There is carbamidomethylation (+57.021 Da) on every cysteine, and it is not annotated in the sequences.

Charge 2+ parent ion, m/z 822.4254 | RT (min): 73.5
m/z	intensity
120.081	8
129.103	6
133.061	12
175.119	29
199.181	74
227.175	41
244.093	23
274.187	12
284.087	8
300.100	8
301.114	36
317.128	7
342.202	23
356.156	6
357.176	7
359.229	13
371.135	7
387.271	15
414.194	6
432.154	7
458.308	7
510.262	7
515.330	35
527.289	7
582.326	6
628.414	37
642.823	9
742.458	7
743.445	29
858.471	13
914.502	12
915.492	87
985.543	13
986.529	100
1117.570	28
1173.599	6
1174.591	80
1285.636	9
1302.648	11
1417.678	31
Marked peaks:
y10: 986.529
y9: 915.492
y12: 1174.591
a2: 199.181
b2: 227.175
y6: 628.414
internal DQG: 301.114
y5: 515.330
y14: 1417.678
y7: 743.445
y1: 175.119
y11: 1117.570
b3: 342.202
internal DQ: 244.093
y3: 387.271
y8: 858.471
y2: 274.187
y13: 1302.648
y13-H2O 2+: 642.823
internal LDQ: 357.176
b5-NH3: 510.262
y4: 458.308
b5: 527.289
internal DQGM: 432.154
internal QGM: 317.128
Leading candidate: LLDQGMAGDN(deam)IGALVR
Match probability: 99%
Modified residues: deamidation on N10
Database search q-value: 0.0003
Measured neutral mass: 1642.836 Da

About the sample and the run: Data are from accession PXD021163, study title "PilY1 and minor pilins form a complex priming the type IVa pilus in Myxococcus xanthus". Organism: Myxococcus xanthus DK 1622. Digestion: trypsin. The peptides were measured on Q Exactive.